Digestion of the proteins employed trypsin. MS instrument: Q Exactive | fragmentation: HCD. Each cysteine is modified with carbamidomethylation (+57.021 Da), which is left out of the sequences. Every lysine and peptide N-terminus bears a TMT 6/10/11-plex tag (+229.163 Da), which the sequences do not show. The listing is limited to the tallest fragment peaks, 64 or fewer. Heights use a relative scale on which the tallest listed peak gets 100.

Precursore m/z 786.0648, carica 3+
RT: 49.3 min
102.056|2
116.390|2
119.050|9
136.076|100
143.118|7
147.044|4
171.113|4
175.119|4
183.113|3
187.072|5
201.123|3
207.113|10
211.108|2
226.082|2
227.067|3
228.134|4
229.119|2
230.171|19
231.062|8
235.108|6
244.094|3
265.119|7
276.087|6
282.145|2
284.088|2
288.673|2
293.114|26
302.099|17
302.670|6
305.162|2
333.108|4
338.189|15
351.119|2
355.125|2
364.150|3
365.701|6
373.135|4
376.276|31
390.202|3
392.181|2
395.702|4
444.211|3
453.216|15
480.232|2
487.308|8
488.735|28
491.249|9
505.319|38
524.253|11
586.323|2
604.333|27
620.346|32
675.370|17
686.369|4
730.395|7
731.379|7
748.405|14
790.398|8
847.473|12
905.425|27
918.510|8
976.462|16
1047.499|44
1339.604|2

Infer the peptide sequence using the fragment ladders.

Precursor m/z 786.0648 at 3+ works out to 2355.173 Da neutral mass.

The y series is read from the C-terminus and starts from water plus a proton (19.018):
y1 376.276: +357.258 = K(+229.16)
y2 505.319: +129.043 = E
y3 620.346: +115.027 = D
y4 748.405: +128.059 = Q
y5 847.473: +99.068 = V
y6 918.510: +71.037 = A
Intact peptide (MH+) less the final y ion: 1437.67 = a gap (residues unknown)

b series, read from the N-terminus, starting from a proton (1.007):
b1 390.202: +389.195 = C(+57.02) with the terminal +229.16
b2 491.249: +101.047 = T
b3 604.333: +113.084 = L/I
b4 675.370: +71.037 = A
b5 790.398: +115.028 = D
b6 905.425: +115.027 = D
b7 976.462: +71.037 = A
b8 1047.499: +71.037 = A
b10 1339.604: +292.105 = possibly E + Y (order not shown)

From b 1339.604, y 918.510 and the neutral mass: 99.07 = V

These steps get as far as CTLADDAA[gap 292.105]VAVQDEK, leaving the gaps open. Any L could be I.

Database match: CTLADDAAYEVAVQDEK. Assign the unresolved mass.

292.105 Da is YE, whose residues add up to 292.106.
The whole peptide comes to 2355.167 Da, against 2355.173 measured.

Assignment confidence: 0.99
Peak assignments: 102.056: E immonium; 136.076: Y immonium; 143.118: internal-VA-CO; 171.113: internal-VA; 187.072: internal-AD; 201.123: internal-EV-CO; 207.113: internal-AY-CO; 211.108: internal-EV-H2O; 228.134: internal-VQ; 229.119: internal-EV; 230.171: intact tag; 231.062: internal-DD; 235.108: internal-AY; 244.094: internal-QD; 265.119: internal-YE-CO; 293.114: internal-YE; 302.099: internal-ADD; 355.125: internal-QDE-H2O; 364.150: internal-AYE; 365.701: y4-H2O++; 373.135: internal-QDE; 376.276: y1; 390.202: b1; 392.181: internal-YEV; 487.308: y2-H2O; 491.249: b2; 505.319: y2; 586.323: b3-H2O; 604.333: b3; 620.346: y3; 675.370: b4; 730.395: y4-H2O; 731.379: y4-NH3; 748.405: y4; 790.398: b5; 847.473: y5; 905.425: b6; 918.510: y6; 976.462: b7; 1047.499: b8; 1339.604: b10